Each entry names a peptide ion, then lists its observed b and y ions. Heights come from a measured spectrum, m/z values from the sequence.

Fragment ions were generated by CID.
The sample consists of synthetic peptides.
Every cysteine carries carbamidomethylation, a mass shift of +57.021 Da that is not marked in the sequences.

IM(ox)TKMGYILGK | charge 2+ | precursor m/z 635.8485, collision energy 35
579.307, 100 y10²⁺
1010.570, 89 y9
781.428, 60 y7
650.387, 30 y6
1067.563, 27 b9
593.366, 25 y5
909.523, 23 y8
954.479, 20 b8
317.218, 20 y3
621.310, 19 b5
505.789, 18 y9²⁺
1124.584, 16 b10
261.127, 15 b2
204.134, 14 y2
421.201, 12 b7²⁺
430.302, 12 y4
362.174, 10 b3
841.395, 10 b7
534.285, 9 b9²⁺
455.265, 8 y8²⁺
477.743, 5 b8²⁺
678.331, 2 b6
391.217, 2 y7²⁺
311.159, 2 b5²⁺
325.697, 2 y6²⁺
1157.606, 2 y10
297.186, 1 y5²⁺

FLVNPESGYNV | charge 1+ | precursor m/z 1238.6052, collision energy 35
765.341, 100 y7
1007.483, 64 b9
879.384, 45 y8
1121.526, 44 b10
844.420, 14 b8
787.398, 11 b7
700.366, 10 b6
978.453, 8 y9
539.246, 4 y5
474.271, 3 b4
668.289, 1 y6
1091.537, 1 y10
395.193, 1 y3
571.324, 1 b5
452.214, 1 y4
360.228, 1 b3

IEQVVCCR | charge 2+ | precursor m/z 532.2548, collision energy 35
594.249, 100 y4
495.180, 81 y3
821.376, 76 y6
693.317, 56 y5
411.191, 51 y6²⁺
470.261, 43 b4
371.193, 34 b3
569.329, 31 b5
243.134, 26 b2
335.150, 13 y2
475.713, 9 y7²⁺
729.360, 7 b6
297.628, 6 y4²⁺
889.391, 5 b7
950.418, 4 y7
175.119, 3 y1
347.162, 1 y5²⁺

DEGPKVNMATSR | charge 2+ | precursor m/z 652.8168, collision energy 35
595.303, 100 y11²⁺
530.782, 99 y10²⁺
679.319, 39 y6
778.388, 32 y7
502.271, 21 y9²⁺
626.314, 8 b6
565.276, 7 y5
434.236, 6 y4
453.745, 5 y8²⁺
906.483, 5 y8
522.245, 4 b10²⁺
1003.535, 3 y9
1060.557, 3 y10
363.199, 3 y3
527.246, 3 b5
1043.483, 2 b10
245.077, 2 b2
871.398, 2 b8
740.357, 1 b7
942.435, 1 b9
262.151, 1 y2
1130.515, 1 b11
399.151, 1 b4
302.098, 1 b3
436.203, 1 b8²⁺
471.721, 1 b9²⁺
313.661, 1 b6²⁺
1189.599, 1 y11

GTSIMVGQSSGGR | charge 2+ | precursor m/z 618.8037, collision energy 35
648.306, 100 y7
747.374, 47 y8
878.415, 37 y9
589.301, 36 b6
463.226, 23 y5
591.284, 20 y6
376.194, 16 y4
490.233, 12 b5
289.162, 12 y3
774.381, 12 b8
861.413, 11 b9
539.769, 11 y11²⁺
590.293, 10 y12²⁺
948.445, 9 b10
496.253, 6 y10²⁺
646.323, 5 b7
359.193, 4 b4
1005.467, 4 b11
232.140, 3 y2
991.499, 3 y10
1062.488, 2 b12
439.711, 2 y9²⁺
296.146, 2 y6²⁺
1078.531, 1 y11
246.108, 1 b3
175.119, 1 y1
374.191, 1 y8²⁺

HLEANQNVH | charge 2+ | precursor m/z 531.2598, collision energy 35
906.443, 100 b8
811.369, 89 y7
251.150, 47 b2
682.327, 25 y6
924.453, 25 y8
807.374, 22 b7
453.725, 13 b8²⁺
156.077, 13 y1
693.331, 10 b6
611.290, 9 y5
451.230, 9 b4
380.193, 7 b3
369.188, 6 y3
404.191, 5 b7²⁺
565.273, 4 b5
255.145, 4 y2
497.247, 3 y4
406.188, 1 y7²⁺
283.140, 1 b5²⁺
347.169, 1 b6²⁺
226.119, 1 b4²⁺